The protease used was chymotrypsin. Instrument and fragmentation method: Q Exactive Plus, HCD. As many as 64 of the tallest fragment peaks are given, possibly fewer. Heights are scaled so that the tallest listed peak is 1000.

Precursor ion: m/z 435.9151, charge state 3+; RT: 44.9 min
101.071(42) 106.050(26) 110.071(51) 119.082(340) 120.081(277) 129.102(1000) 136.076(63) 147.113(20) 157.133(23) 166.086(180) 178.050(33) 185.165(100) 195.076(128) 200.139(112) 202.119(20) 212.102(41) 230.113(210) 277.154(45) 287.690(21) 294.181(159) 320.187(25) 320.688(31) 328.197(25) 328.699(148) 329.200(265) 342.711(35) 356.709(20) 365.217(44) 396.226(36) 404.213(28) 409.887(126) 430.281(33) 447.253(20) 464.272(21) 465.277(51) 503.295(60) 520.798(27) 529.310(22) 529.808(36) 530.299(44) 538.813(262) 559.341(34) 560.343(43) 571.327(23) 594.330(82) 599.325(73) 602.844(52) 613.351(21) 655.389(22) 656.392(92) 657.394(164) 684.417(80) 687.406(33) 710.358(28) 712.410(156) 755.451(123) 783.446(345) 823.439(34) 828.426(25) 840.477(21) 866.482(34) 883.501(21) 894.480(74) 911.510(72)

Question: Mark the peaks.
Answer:
* 166.086 = y1 +F
* 294.181 = y2 +K
* 365.217 = y3 +A
* 503.295 = y9^2
* 538.813 = y10^2 +A
* 602.844 = y11^2 +Q
* 230.113 = b2 +TQ
* 828.426 = b8
* 277.154 = y2-NH3
* 529.808 = y10-H2O^2
* 530.299 = y10-NH3^2
* 594.330 = y11-NH3^2
* 212.102 = b2-H2O
* 202.119 = a2
* 101.071 = Imm-Q
* 120.081 = Imm-F

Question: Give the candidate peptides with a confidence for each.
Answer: TQAVRTGNLAKF
Probability correct: 99%

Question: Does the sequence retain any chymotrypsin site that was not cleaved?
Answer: 1 missed: after L9.

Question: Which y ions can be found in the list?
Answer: y1, y2, y3, y9, y10 and y11.